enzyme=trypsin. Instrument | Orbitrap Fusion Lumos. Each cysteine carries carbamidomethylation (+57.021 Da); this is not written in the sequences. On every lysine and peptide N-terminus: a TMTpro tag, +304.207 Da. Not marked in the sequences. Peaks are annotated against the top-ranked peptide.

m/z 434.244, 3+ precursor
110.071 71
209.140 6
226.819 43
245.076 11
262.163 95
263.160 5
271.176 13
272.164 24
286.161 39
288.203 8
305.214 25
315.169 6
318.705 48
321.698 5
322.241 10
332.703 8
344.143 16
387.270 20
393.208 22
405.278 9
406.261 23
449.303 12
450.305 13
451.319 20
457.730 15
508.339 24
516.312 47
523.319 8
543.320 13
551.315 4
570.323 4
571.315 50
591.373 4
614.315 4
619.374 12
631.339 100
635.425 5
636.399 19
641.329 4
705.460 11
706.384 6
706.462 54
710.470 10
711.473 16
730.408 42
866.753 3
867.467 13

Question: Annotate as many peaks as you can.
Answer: 288.203 [y2] | 387.270 [y3] | 516.312 [y4] | 631.339 [y5] | 730.408 [y6] | 867.467 [y7] | 571.315 [b2] | 286.161 [b2²⁺] | 393.208 [b4²⁺] | 457.730 [b5²⁺] | 271.176 [y2-NH3] | 614.315 [y5-NH3] | 406.261 [a1] | 543.320 [a2] | 245.076 [int DE] | 344.143 [int VDE] | 110.071 [Imm-H] | 305.214 [whole tag]

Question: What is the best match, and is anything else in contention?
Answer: EHVDEVLR
Confidence: 99%

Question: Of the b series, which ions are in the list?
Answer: b2, b4 and b5.

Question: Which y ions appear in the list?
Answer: y2, y3, y4, y5, y6 and y7.

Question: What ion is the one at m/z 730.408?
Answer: m/z: 730.408 | Ion: y6 | Description: the last 6 residues (VDEVLR), charge 1+

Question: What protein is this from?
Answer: Integral membrane bound transporter domain-containing protein (Bd2856, Q6MJC5), residues 5 to 12.